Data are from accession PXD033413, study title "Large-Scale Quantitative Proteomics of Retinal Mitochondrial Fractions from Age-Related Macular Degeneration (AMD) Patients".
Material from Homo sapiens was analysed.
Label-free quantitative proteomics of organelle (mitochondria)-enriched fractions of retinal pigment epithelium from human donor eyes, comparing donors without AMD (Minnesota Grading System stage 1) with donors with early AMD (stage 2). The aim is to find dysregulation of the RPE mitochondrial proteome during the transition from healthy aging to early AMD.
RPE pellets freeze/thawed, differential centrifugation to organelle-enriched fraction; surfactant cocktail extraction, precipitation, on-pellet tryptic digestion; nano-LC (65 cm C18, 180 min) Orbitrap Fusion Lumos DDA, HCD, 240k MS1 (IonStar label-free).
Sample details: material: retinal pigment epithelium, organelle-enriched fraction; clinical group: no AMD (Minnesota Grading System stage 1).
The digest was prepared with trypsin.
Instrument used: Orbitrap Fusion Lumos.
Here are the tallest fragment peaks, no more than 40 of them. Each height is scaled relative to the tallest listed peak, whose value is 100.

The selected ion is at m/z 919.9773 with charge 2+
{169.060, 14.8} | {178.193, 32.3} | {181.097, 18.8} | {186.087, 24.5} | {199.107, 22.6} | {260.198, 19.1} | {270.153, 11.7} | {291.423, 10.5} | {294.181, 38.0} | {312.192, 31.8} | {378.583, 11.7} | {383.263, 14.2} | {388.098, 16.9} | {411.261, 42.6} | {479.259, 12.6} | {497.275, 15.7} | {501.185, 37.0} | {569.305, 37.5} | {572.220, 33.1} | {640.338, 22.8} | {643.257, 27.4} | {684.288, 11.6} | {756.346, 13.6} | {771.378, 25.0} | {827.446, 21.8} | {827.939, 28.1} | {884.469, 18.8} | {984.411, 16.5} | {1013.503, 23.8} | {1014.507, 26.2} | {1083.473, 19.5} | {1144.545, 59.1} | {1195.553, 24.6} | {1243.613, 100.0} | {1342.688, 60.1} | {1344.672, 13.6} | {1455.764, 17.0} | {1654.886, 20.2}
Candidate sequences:
#1 GQPTLVVMELMAHGDLK, confident, 99%
Mods: none
Elemental formula: C80H135N21O24S2
Theoretical neutral mass: 1837.9430 Da
Explained intensity: 66%
Cleavages seen: 11 of 16
Protein match: Insulin receptor (INSR, P06213)
Protein positions: 1096-1112
Protein's organism: Homo sapiens
Residues the ladder does not order: G1-Q2, P3-T4, H13-D15, L16-K17
Ions assigned:
y11: 1243.613
y12: 1342.688
y10: 1144.545
int PTLV: 411.261
int PTL-H2O: 294.181
y5: 569.305
int PTL: 312.192
y9 13C: 1014.507
y7: 771.378
b2: 186.087
y9: 1013.503
y6: 640.338
int PT: 199.107
y15++: 827.446
y2: 260.198
int PT-H2O: 181.097
y8: 884.469
y13: 1455.764
b5: 497.275
b2-NH3: 169.060
b5-H2O: 479.259